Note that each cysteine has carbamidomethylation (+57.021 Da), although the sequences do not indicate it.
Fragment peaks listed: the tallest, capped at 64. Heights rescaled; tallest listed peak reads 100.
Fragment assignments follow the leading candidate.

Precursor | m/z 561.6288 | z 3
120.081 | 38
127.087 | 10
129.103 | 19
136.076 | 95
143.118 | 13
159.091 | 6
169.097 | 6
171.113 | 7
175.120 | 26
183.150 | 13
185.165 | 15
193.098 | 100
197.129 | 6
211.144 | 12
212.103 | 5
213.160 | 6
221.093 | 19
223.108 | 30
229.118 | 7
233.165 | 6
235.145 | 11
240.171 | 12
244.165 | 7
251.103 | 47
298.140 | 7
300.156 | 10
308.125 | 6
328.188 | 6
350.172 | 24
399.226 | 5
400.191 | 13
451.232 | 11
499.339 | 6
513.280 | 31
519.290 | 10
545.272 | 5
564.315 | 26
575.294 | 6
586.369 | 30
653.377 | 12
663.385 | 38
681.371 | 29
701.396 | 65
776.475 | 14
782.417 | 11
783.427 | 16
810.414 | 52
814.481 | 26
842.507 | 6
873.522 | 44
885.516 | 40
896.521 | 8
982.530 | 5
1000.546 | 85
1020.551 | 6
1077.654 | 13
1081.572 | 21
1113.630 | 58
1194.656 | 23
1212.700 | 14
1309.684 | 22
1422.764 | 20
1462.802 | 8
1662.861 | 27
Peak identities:
193.098  a2
136.076  imm. Y
1000.546  y9
701.396  y6
1113.630  y10
251.103  int(YS)
885.516  y8
223.108  int(YS-CO)
586.369  y5
814.481  y7
350.172  int(SYV)
129.103  y1-H2O
221.093  b2
185.165  int(VI-CO)
1212.700  y11
300.156  int(IDA)
1462.802  y13
244.165  y2
229.118  int(ID)
308.125  b3
328.188  int(VID)
213.160  int(VI)
499.339  y4
399.226  int(VIDA)
982.530  y9-H2O
Possible identities:
1. GYSYVIDAIDSVRPK (prob. 99%)
Elemental formula: C76H119N19O24
Monoisotopic mass: 1681.8675 Da
Precursor error: -1.8 ppm
Share of listed intensity explained: 53%
Backbone bonds with an ion: 11 of 14
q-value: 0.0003
Neutral mass: 1681.865 Da
Order not shown by the fragments: G1-Y2, V12-R13, P14-K15

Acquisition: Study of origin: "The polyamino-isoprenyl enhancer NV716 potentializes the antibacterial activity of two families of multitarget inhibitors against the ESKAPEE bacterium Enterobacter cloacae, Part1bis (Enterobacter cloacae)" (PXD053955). Sample origin: Enterobacter cloacae. Recorded for this sample: strain: ATCC 23355; material: cell lysate; extract: streptavidin enrichment of click-labelled proteins. Proteolysis was carried out with trypsin. Measurements were performed with Q Exactive Plus as the instrument. The software merged each recognised isotope cluster into one peak at charge 1.